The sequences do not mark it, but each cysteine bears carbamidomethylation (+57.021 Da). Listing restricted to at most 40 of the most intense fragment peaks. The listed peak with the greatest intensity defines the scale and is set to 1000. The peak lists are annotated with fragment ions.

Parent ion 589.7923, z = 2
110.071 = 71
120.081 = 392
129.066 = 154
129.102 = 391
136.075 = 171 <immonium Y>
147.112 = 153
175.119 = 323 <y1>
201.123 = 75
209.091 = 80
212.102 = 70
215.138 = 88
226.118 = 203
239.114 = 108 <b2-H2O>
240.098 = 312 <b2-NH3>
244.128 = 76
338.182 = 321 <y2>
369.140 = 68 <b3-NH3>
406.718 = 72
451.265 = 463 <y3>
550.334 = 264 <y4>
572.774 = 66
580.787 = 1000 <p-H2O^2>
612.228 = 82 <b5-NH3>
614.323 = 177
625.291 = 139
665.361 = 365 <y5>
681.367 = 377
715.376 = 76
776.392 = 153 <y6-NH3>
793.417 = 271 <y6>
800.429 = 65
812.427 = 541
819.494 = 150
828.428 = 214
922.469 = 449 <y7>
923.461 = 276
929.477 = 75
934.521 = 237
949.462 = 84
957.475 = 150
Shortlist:
1) QQEQDVLYR: 99%
PTMs: none | Monoisotopic mass: 1177.5728 Da | Matched intensity: 49% | From protein: E3 ubiquitin-protein ligase Jade-2 (JADE2, Q9NQC1) | Stretches of unproven order: none

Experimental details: The sample analysed here came from Homo sapiens. Fragmentation used: HCD.